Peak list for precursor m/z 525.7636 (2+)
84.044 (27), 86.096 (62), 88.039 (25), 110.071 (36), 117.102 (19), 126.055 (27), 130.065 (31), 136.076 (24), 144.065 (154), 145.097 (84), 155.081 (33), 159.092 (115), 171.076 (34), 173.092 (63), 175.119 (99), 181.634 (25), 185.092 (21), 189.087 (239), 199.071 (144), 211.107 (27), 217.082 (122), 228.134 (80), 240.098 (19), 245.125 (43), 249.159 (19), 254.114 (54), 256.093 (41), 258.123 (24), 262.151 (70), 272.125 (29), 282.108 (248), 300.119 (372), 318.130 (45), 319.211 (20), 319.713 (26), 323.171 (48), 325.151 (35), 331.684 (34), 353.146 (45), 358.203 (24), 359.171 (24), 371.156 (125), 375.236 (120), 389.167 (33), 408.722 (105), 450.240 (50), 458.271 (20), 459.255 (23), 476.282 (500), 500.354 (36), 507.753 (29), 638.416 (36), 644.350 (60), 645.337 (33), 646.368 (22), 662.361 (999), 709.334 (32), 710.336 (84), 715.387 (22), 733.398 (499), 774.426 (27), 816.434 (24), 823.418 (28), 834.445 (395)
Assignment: DTTAWTLSR
Confidence in the match: almost certain, 99%
PTMs: none | Monoisotopic mass: 1049.5142 Da | Share of listed intensity explained: 77% | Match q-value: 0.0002 | Precursor neutral mass: 1049.513 Da | Order taken from the database: D1-T2
Peak labels: immonium L/I 86.096 | a1 88.039 | internal TA-CO 145.097 | internal TA-H2O 155.081 | immonium W 159.092 | internal TA 173.092 | y1 175.119 | a2 189.087 | b2-H2O 199.071 | b2 217.082 | y2-NH3 245.125 | internal AW 258.123 | y2 262.151 | b3-H2O 300.119 | b3 318.130 | y5-NH3++ 323.171 | y5++ 331.684 | internal TAW 359.171 | b4-H2O 371.156 | y3 375.236 | b4 389.167 | y7-H2O++ 408.722 | y4-H2O 458.271 | y4-NH3 459.255 | y4 476.282 | y5-H2O 644.350 | y5-NH3 645.337 | y5 662.361 | y6-H2O 715.387 | y6 733.398 | y7-H2O 816.434 | y7 834.445

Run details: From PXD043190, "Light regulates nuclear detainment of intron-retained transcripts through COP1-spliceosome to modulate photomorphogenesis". Species of origin: Arabidopsis thaliana. Sample conditions: genotype: DCS3 overexpression (HA tag); treatment: immunoprecipitation bait DCS3 (HA tag). The enzyme used for digestion was trypsin. Note that the data were acquired on Orbitrap Fusion with HCD fragmentation.